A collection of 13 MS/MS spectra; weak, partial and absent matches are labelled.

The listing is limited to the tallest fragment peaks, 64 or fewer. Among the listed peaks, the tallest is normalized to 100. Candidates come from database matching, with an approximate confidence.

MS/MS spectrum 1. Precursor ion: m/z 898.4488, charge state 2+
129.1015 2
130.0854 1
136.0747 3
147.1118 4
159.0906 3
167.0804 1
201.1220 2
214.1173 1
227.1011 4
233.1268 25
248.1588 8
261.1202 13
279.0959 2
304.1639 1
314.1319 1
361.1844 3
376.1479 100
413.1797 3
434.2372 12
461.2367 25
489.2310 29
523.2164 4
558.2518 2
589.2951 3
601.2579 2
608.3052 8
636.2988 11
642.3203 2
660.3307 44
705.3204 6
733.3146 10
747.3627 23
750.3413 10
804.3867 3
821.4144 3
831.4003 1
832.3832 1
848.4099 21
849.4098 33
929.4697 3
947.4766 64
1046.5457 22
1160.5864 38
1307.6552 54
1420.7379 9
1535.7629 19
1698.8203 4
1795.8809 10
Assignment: PYDIFNVVTSPEWTK
Confidence in the match: near certain
Alternative assignments: -
Molecular formula: C85H122N18O25
Mass error: +0.1 ppm
Order not shown by the fragments: P11-E12
Annotation:
129.1015 y1-18
130.0854 y1-17
136.0747 immonium Y
147.1118 y1
159.0906 immonium W
201.1220 VT internal
214.1173 NV internal
227.1011 PE internal
233.1268 a2
248.1588 y2
261.1202 b2
279.0959 YD internal
314.1319 SPE internal
361.1844 FNV internal
376.1479 b3
413.1797 PEW internal
434.2372 y3
461.2367 a4
489.2310 b4
608.3052 a5
636.2988 b5
642.3203 y5-18
660.3307 y5
733.3146 b6-17
747.3627 y6
750.3413 b6
821.4144 a7
831.4003 b7-18
832.3832 b7-17
848.4099 y7
849.4098 b7
929.4697 y8-18
947.4766 y8
1046.5457 y9
1160.5864 y10
1307.6552 y11
1420.7379 y12
1535.7629 y13
1698.8203 y14
1795.8809 parent

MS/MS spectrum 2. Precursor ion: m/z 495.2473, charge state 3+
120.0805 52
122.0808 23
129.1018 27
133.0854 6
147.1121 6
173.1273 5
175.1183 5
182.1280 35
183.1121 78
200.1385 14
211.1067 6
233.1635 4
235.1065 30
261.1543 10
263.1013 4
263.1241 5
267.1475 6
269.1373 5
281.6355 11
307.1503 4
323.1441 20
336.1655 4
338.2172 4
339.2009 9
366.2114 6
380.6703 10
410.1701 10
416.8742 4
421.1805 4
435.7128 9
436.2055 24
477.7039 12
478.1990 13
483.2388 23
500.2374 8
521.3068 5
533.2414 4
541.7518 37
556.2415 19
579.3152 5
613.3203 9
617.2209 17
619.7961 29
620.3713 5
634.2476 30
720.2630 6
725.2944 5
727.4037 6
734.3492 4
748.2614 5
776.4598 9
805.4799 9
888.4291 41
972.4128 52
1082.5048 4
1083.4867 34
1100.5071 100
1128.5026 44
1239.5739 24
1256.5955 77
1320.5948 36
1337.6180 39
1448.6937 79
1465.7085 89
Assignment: QVGVPDMVVFLNK and a calcium ion in place of two protons (+37.947 Da), position not fixed by the fragments
Confidence in the match: very likely
Alternative assignments: -
Annotation:
120.0805 immonium F
129.1018 y1-18
147.1121 y1
200.1385 a2
211.1067 b2-17
261.1543 y2
366.2114 b4-18
521.3068 y4
541.7518 y9-18^2
617.2209 b6-17
619.7961 y11-18^2
620.3713 y5
634.2476 b6
748.2614 b7-17
1082.5048 y9-18
1083.4867 y9-17
1100.5071 y9
1239.5739 y11-17
1256.5955 y11
1320.5948 b12-17
1337.6180 b12

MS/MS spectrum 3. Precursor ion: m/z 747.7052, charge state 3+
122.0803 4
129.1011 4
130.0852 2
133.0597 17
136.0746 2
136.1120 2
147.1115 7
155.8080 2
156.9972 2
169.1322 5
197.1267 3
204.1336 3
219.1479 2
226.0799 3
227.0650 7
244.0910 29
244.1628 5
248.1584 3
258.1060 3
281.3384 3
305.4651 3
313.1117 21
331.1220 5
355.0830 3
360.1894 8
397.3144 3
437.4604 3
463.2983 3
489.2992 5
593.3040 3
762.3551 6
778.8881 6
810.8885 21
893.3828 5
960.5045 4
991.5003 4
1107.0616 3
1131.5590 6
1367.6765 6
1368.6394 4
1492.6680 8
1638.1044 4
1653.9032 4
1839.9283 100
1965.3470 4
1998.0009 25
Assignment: DQSAPVYITIGDGGNIEGLATK plus a sodium ion in place of a proton (+21.982 Da), site not determined
Confidence in the match: toss-up
Alternative assignments: -
Annotation:
129.1011 y1-18
130.0852 y1-17
136.0746 immonium Y
147.1115 y1
169.1322 PV-28 internal
197.1267 PV internal
226.0799 b2-18
227.0650 b2-17
244.0910 b2
248.1584 y2
313.1117 b3-18
331.1220 b3
360.1894 PVY internal
489.2992 y5
1367.6765 y14
1492.6680 b15-18
1839.9283 y18
1998.0009 y20

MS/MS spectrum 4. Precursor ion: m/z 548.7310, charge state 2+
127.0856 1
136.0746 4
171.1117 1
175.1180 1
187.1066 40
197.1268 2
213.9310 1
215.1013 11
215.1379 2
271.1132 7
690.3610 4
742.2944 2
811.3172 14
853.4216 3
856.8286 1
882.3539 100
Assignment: VDAYEDDNR
Confidence in the match: toss-up
Alternative assignments: -
Annotation:
136.0746 immonium Y
175.1180 y1
187.1066 a2
215.1013 b2
811.3172 y6
882.3539 y7

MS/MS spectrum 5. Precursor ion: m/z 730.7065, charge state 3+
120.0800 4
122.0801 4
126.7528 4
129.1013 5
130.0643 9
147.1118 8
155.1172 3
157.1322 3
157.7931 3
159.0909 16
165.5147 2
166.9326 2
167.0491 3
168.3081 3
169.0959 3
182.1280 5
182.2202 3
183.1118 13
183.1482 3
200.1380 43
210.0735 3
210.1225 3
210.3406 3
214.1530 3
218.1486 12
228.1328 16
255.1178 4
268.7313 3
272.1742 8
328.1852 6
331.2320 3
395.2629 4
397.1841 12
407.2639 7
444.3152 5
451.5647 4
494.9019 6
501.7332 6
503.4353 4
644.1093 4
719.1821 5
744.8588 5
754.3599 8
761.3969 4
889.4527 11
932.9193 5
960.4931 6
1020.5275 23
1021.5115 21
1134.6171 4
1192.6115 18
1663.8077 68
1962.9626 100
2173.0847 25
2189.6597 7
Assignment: QVWLGVEADPLAQSDDLLAK with a sodium ion in place of a proton (+21.982 Da); the site is not settled
Confidence in the match: very likely
Alternative assignments: -
Annotation:
129.1013 y1-18
147.1118 y1
159.0909 immonium W
200.1380 a2
210.1225 b2-18
218.1486 y2
228.1328 b2
331.2320 y3
397.1841 b3-17
444.3152 y4
754.3599 y14^2
761.3969 y7
889.4527 y8
960.4931 y9
1663.8077 y16
1962.9626 y18

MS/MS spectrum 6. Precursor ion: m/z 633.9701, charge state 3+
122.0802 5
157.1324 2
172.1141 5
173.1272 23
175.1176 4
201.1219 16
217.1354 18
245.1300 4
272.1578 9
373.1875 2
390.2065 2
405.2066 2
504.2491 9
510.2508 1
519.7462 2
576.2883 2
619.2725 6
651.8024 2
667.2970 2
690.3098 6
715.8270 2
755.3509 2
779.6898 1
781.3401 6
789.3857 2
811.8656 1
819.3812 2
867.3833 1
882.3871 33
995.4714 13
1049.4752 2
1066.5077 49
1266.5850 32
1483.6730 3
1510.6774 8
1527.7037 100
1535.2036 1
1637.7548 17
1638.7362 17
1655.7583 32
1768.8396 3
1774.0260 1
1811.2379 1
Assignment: no confident match

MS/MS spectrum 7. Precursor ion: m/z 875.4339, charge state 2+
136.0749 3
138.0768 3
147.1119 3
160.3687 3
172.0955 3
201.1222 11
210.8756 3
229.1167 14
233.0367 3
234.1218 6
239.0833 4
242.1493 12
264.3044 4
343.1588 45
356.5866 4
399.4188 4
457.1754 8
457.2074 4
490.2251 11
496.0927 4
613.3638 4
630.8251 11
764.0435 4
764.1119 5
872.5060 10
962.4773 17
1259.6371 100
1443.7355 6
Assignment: DLNFPSISLSENGLDK selected as M+1
Confidence in the match: likely
Alternative assignments: -
Annotation:
147.1119 y1
201.1222 a2
229.1167 b2
343.1588 b3
490.2251 b4
962.4773 y9
1259.6371 y12

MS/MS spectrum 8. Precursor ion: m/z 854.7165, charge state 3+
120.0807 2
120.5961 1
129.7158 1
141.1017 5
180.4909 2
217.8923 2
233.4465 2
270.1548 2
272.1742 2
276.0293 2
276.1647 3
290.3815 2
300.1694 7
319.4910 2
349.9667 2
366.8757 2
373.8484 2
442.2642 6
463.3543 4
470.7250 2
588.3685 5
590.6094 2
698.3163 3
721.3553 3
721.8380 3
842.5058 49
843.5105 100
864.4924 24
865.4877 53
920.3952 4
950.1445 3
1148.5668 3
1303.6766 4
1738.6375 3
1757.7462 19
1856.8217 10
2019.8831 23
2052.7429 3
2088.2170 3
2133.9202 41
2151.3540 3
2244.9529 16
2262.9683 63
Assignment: IWENYVEGEEVSNGNTNTVETR and a sodium ion in place of a proton (+21.982 Da), position not fixed by the fragments
Confidence in the match: toss-up
Alternative assignments: -
Annotation:
272.1742 a2
276.1647 y2
300.1694 b2
920.3952 y17-17^2
1757.7462 y16
1856.8217 y17
2019.8831 y18
2133.9202 y19
2244.9529 y20-18
2262.9683 y20

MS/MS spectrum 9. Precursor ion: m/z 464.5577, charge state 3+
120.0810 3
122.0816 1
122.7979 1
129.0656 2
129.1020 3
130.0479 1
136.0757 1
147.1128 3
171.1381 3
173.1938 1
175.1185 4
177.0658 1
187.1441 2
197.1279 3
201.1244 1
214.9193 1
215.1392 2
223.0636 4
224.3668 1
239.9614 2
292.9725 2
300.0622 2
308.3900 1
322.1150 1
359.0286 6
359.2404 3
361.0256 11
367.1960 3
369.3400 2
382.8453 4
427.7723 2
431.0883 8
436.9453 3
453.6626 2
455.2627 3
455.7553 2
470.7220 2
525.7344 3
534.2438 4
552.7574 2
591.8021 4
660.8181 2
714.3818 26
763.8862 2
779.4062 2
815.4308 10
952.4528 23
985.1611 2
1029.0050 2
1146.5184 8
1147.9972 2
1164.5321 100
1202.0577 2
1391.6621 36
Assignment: AGVPDLGAAQDLAR + a calcium ion in place of two protons (+37.947 Da) (site open)
Confidence in the match: very likely
Alternative assignments: -
Annotation:
129.0656 b2
175.1185 y1
197.1279 VP internal
359.2404 y3
525.7344 y10-17^2
534.2438 y10^2
660.8181 y13^2
952.4528 y9
1146.5184 b12
1164.5321 y11
1391.6621 parent

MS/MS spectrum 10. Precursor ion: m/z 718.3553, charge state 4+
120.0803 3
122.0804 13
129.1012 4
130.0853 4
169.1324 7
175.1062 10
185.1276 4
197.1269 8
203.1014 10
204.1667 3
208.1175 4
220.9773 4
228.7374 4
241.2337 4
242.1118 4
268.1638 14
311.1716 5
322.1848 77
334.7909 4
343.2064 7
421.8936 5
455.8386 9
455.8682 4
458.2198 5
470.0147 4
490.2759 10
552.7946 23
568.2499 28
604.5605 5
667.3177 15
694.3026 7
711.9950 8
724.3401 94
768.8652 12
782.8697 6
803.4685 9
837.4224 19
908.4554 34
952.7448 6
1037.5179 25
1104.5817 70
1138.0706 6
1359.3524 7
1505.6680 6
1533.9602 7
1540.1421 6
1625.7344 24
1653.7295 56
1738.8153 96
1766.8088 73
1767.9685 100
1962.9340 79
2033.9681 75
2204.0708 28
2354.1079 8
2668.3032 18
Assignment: TTGLTDAVQTGTGQLNGIPVALGVMDFR with a calcium ion in place of two protons (+37.947 Da); the site is not settled
Confidence in the match: toss-up
Alternative assignments: -
Annotation:
120.0803 immonium F
169.1324 PV-28 internal
175.1062 a2
185.1276 AL internal
197.1269 PV internal
203.1014 b2
242.1118 b3-18
268.1638 GIP internal
322.1848 y2
552.7946 y10^2
568.2499 y4
667.3177 y5
724.3401 y6
837.4224 y7
908.4554 y8
1104.5817 y10
1625.7344 a17
1653.7295 b17
1738.8153 a18
1766.8088 b18
1962.9340 b20
2033.9681 b21
2204.0708 b23
2668.3032 y26

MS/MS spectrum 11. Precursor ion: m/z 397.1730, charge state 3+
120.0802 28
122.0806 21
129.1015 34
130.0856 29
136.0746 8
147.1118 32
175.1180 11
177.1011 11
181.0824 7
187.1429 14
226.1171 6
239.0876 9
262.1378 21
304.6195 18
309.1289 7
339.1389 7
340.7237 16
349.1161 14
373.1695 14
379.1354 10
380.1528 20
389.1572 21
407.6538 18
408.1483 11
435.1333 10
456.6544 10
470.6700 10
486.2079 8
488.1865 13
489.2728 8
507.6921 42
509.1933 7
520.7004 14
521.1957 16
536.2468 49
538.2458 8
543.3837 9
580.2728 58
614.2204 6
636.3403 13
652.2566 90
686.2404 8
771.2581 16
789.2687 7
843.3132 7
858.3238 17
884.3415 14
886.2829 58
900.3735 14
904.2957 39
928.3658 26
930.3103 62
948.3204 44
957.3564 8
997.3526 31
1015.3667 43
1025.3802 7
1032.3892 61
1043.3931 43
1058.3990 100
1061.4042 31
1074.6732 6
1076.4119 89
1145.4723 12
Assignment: ITNGLDFEDK with a calcium ion in place of two protons (+37.947 Da) (unlocalised)
Confidence in the match: very likely
Alternative assignments: -
Annotation:
120.0802 immonium F
129.1015 y1-18
130.0856 y1-17
147.1118 y1
187.1429 a2
262.1378 y2
373.1695 y3-18
488.1865 y8^2
538.2458 y4
652.2566 b6
843.3132 y7-18
900.3735 a8
928.3658 b8
957.3564 y8-18
1025.3802 b9-18
1043.3931 b9
1058.3990 y9-18
1076.4119 y9

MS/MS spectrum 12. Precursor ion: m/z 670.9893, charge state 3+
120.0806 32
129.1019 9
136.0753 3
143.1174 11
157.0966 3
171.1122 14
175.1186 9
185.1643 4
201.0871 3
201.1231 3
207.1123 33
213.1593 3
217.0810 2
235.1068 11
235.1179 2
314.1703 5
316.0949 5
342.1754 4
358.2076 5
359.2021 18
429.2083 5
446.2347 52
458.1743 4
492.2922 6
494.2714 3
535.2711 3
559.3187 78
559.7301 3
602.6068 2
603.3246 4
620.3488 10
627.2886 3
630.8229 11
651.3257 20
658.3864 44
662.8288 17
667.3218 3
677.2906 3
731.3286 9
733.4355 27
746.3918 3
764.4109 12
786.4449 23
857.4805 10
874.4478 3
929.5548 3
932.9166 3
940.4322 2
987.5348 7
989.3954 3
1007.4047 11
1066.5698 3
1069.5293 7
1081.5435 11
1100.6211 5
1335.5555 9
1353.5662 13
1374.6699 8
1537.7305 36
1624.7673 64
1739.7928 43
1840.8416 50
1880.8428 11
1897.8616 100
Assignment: unidentified

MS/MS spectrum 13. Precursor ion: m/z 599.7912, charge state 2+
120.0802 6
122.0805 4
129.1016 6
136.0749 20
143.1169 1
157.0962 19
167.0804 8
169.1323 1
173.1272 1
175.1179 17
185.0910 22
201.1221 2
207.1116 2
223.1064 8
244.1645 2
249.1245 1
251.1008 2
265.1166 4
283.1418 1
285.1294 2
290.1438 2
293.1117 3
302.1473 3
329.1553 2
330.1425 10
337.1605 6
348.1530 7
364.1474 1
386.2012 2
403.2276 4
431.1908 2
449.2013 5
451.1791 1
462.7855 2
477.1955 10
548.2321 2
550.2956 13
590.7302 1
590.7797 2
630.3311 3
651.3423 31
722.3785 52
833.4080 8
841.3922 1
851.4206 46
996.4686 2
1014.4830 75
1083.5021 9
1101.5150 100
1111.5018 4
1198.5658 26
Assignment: PSYEATFLDR
Confidence in the match: near certain
Alternative assignments: -
Molecular formula: C54H79N13O18
Mass error: +1.0 ppm
Order not shown by the fragments: none
Annotation:
120.0802 immonium F
136.0749 immonium Y
157.0962 a2
167.0804 b2-18
175.1179 y1
185.0910 b2
223.1064 SY-28 internal
251.1008 SY internal
265.1166 YE-28 internal
290.1438 y2
293.1117 YE internal
330.1425 b3-18
348.1530 b3
364.1474 YEA internal
386.2012 y3-17
403.2276 y3
449.2013 a4
451.1791 SYEA internal
477.1955 b4
548.2321 b5
550.2956 y4
590.7797 parent-18^2
651.3423 y5
722.3785 y6
833.4080 y7-18
851.4206 y7
996.4686 y8-18
1014.4830 y8
1083.5021 y9-18
1101.5150 y9
1198.5658 parent

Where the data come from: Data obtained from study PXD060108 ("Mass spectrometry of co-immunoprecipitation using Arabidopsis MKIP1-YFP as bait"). Species sampled: Arabidopsis thaliana. Co-immunoprecipitation with anti-YFP beads coupled to shotgun proteomics was used to identify proteins bound to the plastid protein MKIP1 in Arabidopsis lines expressing MKIP1-YFP, with untransformed wild-type (Col-0) plants as controls. Three independent experiments with multiple replicate plants were analysed separately. Protease: trypsin. Measured on Q Exactive. Fragments with a clear isotope pattern were recalculated as singly charged ions.